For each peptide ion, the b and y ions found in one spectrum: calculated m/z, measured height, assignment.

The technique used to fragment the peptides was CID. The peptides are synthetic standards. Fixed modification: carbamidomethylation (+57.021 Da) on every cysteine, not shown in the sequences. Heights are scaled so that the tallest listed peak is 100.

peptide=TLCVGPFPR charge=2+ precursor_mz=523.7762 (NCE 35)
416.7104 (I=100) "y7^2+"; 832.4134 (I=98) "y7"; 573.3143 (I=95) "y5"; 672.3828 (I=54) "y6"; 516.2929 (I=37) "y4"
474.2381 (I=32) "b4"; 215.1390 (I=22) "b2"; 375.1697 (I=21) "b3"; 272.1717 (I=17) "y2"; 775.3807 (I=12) "b7"
473.2524 (I=6) "y8^2+"; 531.2595 (I=6) "b5"; 872.4335 (I=2) "b8"; 175.1190 (I=1) "y1"; 419.2401 (I=1) "y3"

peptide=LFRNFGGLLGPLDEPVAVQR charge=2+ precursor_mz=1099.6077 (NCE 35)
1400.7686 (I=100) "b13"; 798.4468 (I=92) "y7"; 669.4042 (I=40) "y6"; 1529.8110 (I=19) "b14"; 1180.6321 (I=14) "y11"
1123.6106 (I=9) "y10"; 1018.5833 (I=8) "b9"; 1293.7162 (I=6) "y12"; 913.4738 (I=5) "y8"; 969.5314 (I=5) "y18^2+"
1075.6047 (I=5) "b10"; 1520.8431 (I=4) "y15"; 905.4992 (I=3) "b8"; 417.2609 (I=2) "b3"; 473.2831 (I=2) "y4"
1026.5579 (I=2) "y9"; 1285.7416 (I=2) "b12"; 1406.8002 (I=2) "y13"; 1463.8217 (I=2) "y14"; 1667.9115 (I=2) "y16"
1725.9323 (I=2) "b16"; 1781.9545 (I=2) "y17"; 1796.9694 (I=2) "b17"; 531.3038 (I=1) "b4"; 792.4152 (I=1) "b7"
1043.0657 (I=1) "y19^2+"; 1896.0378 (I=1) "b18"

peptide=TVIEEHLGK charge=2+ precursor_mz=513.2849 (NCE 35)
825.4465 (I=100) "y7"; 413.2269 (I=82) "y7^2+"; 712.3624 (I=32) "y6"; 201.1234 (I=27) "b2"; 583.3198 (I=12) "y5"
454.2773 (I=9) "y4"; 822.4356 (I=8) "b7"; 314.2074 (I=6) "b3"; 317.2183 (I=6) "y3"; 462.7611 (I=6) "y8^2+"
204.1343 (I=5) "y2"; 440.2322 (I=5) "b8^2+"; 443.2500 (I=4) "b4"; 709.3515 (I=4) "b6"; 879.4570 (I=3) "b8"
572.2926 (I=1) "b5"

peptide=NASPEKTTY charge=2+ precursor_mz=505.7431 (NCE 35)
738.3668 (I=100) "y6"; 825.3989 (I=41) "y7"; 186.0873 (I=36) "b2"; 829.4050 (I=26) "b8"; 273.1194 (I=21) "b3"
182.0812 (I=13) "y1"; 413.2031 (I=13) "y7^2+"; 370.1721 (I=8) "b4"; 728.3574 (I=8) "b7"; 283.1288 (I=5) "y2"
415.2061 (I=5) "b8^2+"

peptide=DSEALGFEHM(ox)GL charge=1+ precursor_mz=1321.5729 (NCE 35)
986.4214 (I=100) "b9"; 1206.5459 (I=81) "y11"; 1133.4568 (I=79) "b10"; 806.3502 (I=40) "y7"; 990.4713 (I=37) "y9"
919.4342 (I=29) "y8"; 1190.4783 (I=25) "b11"; 473.2177 (I=23) "y4"; 602.2603 (I=10) "y5"; 749.3287 (I=9) "y6"
849.3625 (I=9) "b8"; 1119.5139 (I=9) "y10"; 720.3199 (I=6) "b7"; 573.2515 (I=2) "b6"

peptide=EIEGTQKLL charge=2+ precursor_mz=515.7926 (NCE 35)
450.2453 (I=100) "b8^2+"; 899.4833 (I=37) "b8"; 788.4512 (I=30) "y7"; 786.3992 (I=29) "b7"; 659.4086 (I=28) "y6"
373.2809 (I=15) "y3"; 245.1860 (I=13) "y2"; 501.3395 (I=13) "y4"; 243.1339 (I=10) "b2"; 393.7032 (I=9) "b7^2+"
394.7292 (I=8) "y7^2+"; 602.3872 (I=6) "y5"; 372.1765 (I=5) "b3"; 658.3043 (I=5) "b6"; 530.2457 (I=2) "b5"
901.5353 (I=1) "y8"

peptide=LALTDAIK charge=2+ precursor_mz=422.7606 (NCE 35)
660.3926 (I=100) "y6"; 185.1284 (I=42) "b2"; 547.3086 (I=24) "y5"; 731.4298 (I=16) "y7"; 331.2340 (I=9) "y3"
298.2125 (I=6) "b3"; 446.2609 (I=4) "y4"; 147.1128 (I=2) "y1"; 399.2602 (I=2) "b4"; 585.3243 (I=2) "b6"
698.4083 (I=2) "b7"; 514.2871 (I=1) "b5"

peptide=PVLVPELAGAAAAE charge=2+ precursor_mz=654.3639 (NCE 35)
819.4974 (I=100) "b8"; 489.2303 (I=72) "y6"; 899.4469 (I=60) "y10"; 409.2809 (I=33) "b4"; 748.4603 (I=30) "b7"
560.2675 (I=25) "y7"; 1089.6302 (I=24) "b12"; 947.5560 (I=20) "b10"; 1018.5931 (I=16) "b11"; 310.2125 (I=12) "b3"
998.5153 (I=11) "y11"; 361.1718 (I=8) "y4"; 219.0975 (I=7) "y2"; 1160.6674 (I=7) "b13"; 876.5189 (I=6) "b9"
290.1347 (I=5) "y3"; 635.3763 (I=5) "b6"; 432.2089 (I=4) "y5"; 673.3515 (I=4) "y8"; 197.1284 (I=2) "b2"